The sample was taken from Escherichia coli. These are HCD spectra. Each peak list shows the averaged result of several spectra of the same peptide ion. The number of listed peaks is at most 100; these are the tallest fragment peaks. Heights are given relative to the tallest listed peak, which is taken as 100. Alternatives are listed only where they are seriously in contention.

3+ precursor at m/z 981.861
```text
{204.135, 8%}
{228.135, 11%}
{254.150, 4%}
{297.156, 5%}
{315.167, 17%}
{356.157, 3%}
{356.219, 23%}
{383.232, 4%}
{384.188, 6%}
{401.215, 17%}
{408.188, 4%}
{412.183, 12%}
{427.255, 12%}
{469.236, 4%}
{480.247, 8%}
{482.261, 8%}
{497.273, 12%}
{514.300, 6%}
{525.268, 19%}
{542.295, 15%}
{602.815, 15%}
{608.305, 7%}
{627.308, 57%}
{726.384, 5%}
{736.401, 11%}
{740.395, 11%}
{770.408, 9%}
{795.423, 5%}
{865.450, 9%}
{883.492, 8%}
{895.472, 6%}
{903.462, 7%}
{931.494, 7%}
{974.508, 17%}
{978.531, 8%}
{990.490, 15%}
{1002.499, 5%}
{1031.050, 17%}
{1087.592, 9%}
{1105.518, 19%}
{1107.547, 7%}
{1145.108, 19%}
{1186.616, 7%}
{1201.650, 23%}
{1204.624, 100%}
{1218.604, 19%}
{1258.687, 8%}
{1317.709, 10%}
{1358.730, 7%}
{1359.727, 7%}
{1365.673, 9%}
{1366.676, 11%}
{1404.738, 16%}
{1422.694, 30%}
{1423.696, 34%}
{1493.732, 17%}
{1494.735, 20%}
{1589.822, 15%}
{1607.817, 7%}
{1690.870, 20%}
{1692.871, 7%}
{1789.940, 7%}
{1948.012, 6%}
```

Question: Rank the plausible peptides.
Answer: AGVSNLLDILSAVTGQSIPELEKQFEGK (0.99)

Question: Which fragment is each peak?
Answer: y10 at 1204.624; y22^2 at 1201.650; y15 at 1690.870; y21^2 at 1145.108; b6-NH3 at 525.268; y18^2 at 974.508; b4 at 315.167; y19^2 at 1031.050; y12 at 1404.738; y14 at 1589.822; b6 at 542.295; y10^2 at 602.815; b5-NH3 at 412.183; b3 at 228.135; y6 at 736.401; y11 at 1317.709; y20^2 at 1087.592; b8 at 770.408; y7 at 865.450; y8 at 978.531; y2 at 204.135; y4 at 480.247; b9 at 883.492; y16 at 1789.940; y25^2 at 1358.730; y5 at 608.305; y10-H2O at 1186.616; a6 at 514.300; y16^2 at 895.472; y18 at 1948.012; b4-H2O at 297.156; int PELE at 469.236